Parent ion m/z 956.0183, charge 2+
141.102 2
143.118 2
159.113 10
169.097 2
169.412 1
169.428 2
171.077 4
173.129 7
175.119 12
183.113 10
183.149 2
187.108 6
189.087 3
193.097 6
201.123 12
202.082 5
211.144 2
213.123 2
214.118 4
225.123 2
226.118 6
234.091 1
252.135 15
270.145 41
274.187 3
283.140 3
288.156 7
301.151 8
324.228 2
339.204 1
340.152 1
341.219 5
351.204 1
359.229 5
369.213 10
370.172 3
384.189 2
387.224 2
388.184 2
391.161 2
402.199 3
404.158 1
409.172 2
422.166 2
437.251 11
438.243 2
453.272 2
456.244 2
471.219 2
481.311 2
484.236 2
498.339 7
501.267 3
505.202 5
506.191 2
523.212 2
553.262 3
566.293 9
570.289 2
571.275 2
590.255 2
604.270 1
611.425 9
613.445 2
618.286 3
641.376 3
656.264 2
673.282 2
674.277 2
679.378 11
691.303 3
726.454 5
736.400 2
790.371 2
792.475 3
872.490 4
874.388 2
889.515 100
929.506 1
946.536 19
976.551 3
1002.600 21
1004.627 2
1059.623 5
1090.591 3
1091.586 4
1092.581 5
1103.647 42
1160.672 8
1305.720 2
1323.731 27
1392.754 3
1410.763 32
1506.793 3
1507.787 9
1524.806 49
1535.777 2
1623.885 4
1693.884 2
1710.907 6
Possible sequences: no reliable match
Observed mass: 1910.022 Da

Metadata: Sample origin: Arabidopsis thaliana. Conditions of this sample: strain: Columbia-0; material: germinating seeds; genotype: wild type; extract: total protein, chloroform/methanol precipitation, tryptic digest. Cleaved with trypsin. Acquisition details: instrument Q Exactive HF, fragmentation HCD.